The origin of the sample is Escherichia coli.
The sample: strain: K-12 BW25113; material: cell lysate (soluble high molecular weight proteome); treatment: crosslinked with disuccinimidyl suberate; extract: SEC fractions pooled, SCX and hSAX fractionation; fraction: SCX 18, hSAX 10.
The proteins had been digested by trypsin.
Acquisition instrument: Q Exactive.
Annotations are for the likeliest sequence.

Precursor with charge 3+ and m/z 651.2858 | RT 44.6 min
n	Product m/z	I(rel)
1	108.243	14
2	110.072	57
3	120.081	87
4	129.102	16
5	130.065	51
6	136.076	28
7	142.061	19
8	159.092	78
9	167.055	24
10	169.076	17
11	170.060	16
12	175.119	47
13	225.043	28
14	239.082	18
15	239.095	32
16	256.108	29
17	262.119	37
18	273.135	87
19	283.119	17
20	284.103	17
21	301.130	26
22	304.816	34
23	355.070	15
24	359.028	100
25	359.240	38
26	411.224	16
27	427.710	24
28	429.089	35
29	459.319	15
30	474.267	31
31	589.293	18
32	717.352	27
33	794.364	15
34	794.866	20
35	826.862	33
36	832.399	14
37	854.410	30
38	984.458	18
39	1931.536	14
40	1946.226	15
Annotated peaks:
  175.12 y1 +R
  359.24 y3 +LA
  474.27 y4 +D
  589.29 y5 +D
  717.35 y6 +Q
  854.41 y7 +H
  427.71 y7²⁺
  301.13 b2 +NW
  283.12 b2-H2O
  284.10 b2-NH3
  273.14 a2
  262.12 internal-FN
  110.07 imm. H
  120.08 imm. F
  159.09 imm. W
Candidate peptides:
* NWFNLM[+15.9949]M[+15.9949]EHQDDLAR	very strong, 99%
Mods: oxidation on M6 and oxidation on M7 | Chemical formula: C83H122N24O27S2 | Matched intensity: 49% | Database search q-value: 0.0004 | Species: Escherichia coli | Neutral mass: 1950.836 Da | Order not shown by the fragments: N1-W2, F3-E8, L13-A14